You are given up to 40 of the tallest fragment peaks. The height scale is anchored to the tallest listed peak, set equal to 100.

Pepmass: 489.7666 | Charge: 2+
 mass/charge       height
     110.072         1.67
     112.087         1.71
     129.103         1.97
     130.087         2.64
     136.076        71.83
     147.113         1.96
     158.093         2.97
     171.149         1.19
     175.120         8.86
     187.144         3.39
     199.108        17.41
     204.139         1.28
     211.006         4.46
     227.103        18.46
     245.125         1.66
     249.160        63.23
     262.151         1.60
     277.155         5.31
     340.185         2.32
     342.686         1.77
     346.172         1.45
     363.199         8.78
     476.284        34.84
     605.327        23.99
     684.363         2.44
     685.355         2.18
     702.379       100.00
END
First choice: YIPELTSR [0.99]
Precursor error: +0.5 ppm | Matched intensity: 95% | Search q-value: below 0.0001 | From protein: DNA polymerase I (polA, O34996) | Residues: 776-783 | Species: Bacillus subtilis | Observed mass: 977.519 Da
Peak assignments:
| m/z | ion |
|---|---|
| 112.087 | imm(R-NH3) |
| 136.076 | imm(Y) |
| 158.093 | y1-NH3 |
| 175.120 | y1 |
| 199.108 | internal PE-CO |
| 227.103 | internal PE |
| 245.125 | y2-NH3 |
| 249.160 | a2 |
| 262.151 | y2 |
| 277.155 | b2 |
| 340.185 | internal IPE |
| 342.686 | y6-H2O^2 |
| 346.172 | y3-NH3 |
| 363.199 | y3 |
| 476.284 | y4 |
| 605.327 | y5 |
| 684.363 | y6-H2O |
| 685.355 | y6-NH3 |
| 702.379 | y6 |

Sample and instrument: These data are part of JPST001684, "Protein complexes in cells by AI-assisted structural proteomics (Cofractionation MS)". The sample analysed here came from Bacillus subtilis subsp. subtilis str. 168. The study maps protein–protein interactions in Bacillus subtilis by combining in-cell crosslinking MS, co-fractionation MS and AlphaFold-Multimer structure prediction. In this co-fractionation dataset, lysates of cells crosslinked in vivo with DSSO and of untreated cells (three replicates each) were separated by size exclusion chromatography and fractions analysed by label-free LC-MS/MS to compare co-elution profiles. Experimental condition: strain: 168. Protease used: trypsin. Run on Q Exactive.